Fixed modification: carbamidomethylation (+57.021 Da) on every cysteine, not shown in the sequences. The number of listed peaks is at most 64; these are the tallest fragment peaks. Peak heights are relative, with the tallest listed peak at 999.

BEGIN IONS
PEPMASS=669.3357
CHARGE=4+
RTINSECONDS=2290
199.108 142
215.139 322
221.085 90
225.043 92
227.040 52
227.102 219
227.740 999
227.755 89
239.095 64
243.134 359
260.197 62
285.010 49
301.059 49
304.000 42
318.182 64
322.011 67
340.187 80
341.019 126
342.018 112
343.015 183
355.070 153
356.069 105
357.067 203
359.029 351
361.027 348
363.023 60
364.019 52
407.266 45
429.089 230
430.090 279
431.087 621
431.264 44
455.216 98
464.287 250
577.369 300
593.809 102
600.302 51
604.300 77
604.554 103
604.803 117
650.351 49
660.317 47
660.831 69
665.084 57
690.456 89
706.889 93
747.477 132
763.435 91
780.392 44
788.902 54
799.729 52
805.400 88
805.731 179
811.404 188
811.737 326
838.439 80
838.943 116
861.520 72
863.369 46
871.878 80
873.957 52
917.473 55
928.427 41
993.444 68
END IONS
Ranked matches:
1. IEPELDGSSAVTSHDSSTNGLIGFIK - 0.99
Mods: none
Calculated mass: 2673.3134 Da
Precursor error: +0.1 ppm
Cleavages seen: 13 of 25
Observed mass: 2673.314 Da
Order not fixed by the main ion series: I1-E2, E4-S8, T12-T18, I25-K26
Matched peaks:
  215.14 a2
  243.13 b2
  260.20 y2
  318.18 int. IGF
  340.19 b3
  407.27 y3
  431.26 y8(2+)
  455.22 int. PELD
  464.29 y4
  577.37 y5
  665.08 precursor-NH3(4+)
  690.46 y6
  747.48 y7
  780.39 y15-NH3(2+)
  788.90 y15(2+)
  811.40 y24(3+)
  811.74 y24(3+) iso1
  838.44 y16(2+)
  838.94 y16(2+) iso1
  861.52 y8
  873.96 y17(2+)
  917.47 y18(2+)
  928.43 b9

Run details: Digestion of the proteins employed trypsin. Fragmentation: HCD.